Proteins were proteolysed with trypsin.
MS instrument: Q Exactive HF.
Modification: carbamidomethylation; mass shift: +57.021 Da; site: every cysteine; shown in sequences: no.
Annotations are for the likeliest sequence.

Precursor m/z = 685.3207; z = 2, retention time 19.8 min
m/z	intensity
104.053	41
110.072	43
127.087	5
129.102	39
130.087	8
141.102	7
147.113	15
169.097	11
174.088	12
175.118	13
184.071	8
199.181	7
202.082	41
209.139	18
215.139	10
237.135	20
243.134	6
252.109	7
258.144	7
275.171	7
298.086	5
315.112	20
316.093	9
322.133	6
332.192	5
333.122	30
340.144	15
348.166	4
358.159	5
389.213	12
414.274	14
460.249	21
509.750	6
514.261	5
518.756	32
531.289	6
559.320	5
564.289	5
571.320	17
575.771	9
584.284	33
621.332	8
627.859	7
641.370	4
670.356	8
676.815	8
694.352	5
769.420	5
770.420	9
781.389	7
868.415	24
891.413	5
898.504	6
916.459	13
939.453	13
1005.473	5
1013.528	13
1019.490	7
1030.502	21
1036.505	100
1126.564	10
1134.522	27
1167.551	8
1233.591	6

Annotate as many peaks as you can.
147.113 y1 +K | 275.171 y2 +Q | 332.192 y3 +G | 389.213 y4 +G | 460.249 y5 +A | 559.320 y6 +V | 916.459 y9 +GNW | 1030.502 y10 +N | 1167.551 y11 +H | 584.284 y11^2 | 340.144 b3 +AMH | 129.102 y1-H2O | 130.087 y1-NH3 | 258.144 y2-NH3 | 575.771 y11-NH3^2 | 322.133 b3-H2O | 676.815 p-NH3^2 | 104.053 imm(M) | 110.072 imm(H)

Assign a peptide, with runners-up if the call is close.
{"AMHNGNWVAGGQK": "strong, 90%"}
Looks chimeric with: NSMPASSYQQQK [z=2] - 202.082 b2 | 333.122 b3 | 531.289 y4 | 694.352 y5 | 868.415 y7 | 939.453 y8 | 1036.505 y9